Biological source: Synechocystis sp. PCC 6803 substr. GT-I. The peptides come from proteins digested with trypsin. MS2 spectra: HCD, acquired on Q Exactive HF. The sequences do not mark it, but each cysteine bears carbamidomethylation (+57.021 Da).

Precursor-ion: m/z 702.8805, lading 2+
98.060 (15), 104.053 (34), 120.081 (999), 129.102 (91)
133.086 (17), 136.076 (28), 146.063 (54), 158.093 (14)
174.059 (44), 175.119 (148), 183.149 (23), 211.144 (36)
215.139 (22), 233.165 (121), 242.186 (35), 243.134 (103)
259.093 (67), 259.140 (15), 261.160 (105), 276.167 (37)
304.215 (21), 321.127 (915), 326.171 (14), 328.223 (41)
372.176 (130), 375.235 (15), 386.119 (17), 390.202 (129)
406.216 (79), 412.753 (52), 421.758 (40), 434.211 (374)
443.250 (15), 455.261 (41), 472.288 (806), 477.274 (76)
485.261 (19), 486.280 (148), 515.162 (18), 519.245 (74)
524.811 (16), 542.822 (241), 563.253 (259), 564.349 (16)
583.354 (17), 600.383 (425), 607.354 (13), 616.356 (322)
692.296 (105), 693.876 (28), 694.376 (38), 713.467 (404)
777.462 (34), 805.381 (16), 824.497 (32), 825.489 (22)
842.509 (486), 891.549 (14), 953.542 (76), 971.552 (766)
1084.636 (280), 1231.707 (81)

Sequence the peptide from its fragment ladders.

For precursor m/z 702.8805 and charge 2+: neutral mass 1403.746 Da.

Beginning at water plus a proton (19.018), read the y ions from the C-terminus:
y1 175.119: +156.101 = R
y2 276.167: +101.048 = T
y3 375.235: +99.068 = V
y4 472.288: +97.053 = P
y5 600.383: +128.095 = K
y6 713.467: +113.084 = L/I
y7 842.509: +129.042 = E
y8 971.552: +129.043 = E
y9 1084.636: +113.084 = L/I
y10 1231.707: +147.071 = F
Gap between the last y ion and the whole peptide (MH+): 173.05 = M with the terminal +42.01

Reading the b ions from the N-terminus, with a proton (1.007) as the start:
b1 174.059: +173.052 = M with the terminal +42.01
b2 321.127: +147.068 = F
b3 434.211: +113.084 = L/I
b4 563.253: +129.042 = E
b5 692.296: +129.043 = E
b6 805.381: +113.085 = L/I

With a calculated mass of 1403.748 Da, (ac)-MFLEELKPVTR is the matched peptide. The steps do not tell L from I, so the letters chosen there are not shown by the ladders.

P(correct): 0.99
Labelled peaks:
120.081	Imm-F
321.127	b2
472.288	y4
971.552	y8
842.509	y7
600.383	y5
713.467	y6
434.211	b3
616.356	y10++
1084.636	y9
563.253	b4
542.822	y9++
175.119	y1
486.280	y8++
372.176	int LEE
390.202	int FLE
233.165	int FL-CO
261.160	int FL
692.296	b5
243.134	int LE
1231.707	y10
406.216	a3
477.274	y8-H2O++
953.542	y8-H2O
519.245	int FLEE
259.093	int EE
146.063	a1
412.753	y7-H2O++
174.059	b1
455.261	y4-NH3
421.758	y7++
694.376	precursor-H2O++ M+1
276.167	y2
242.186	int LK
104.053	Imm-M
824.497	y7-H2O
693.876	precursor-H2O++
825.489	y7-NH3
215.139	int LE-CO
485.261	int LEEL
583.354	y5-NH3
805.381	b6
375.235	y3
259.140	y2-NH3
158.093	y1-NH3
607.354	y10-H2O++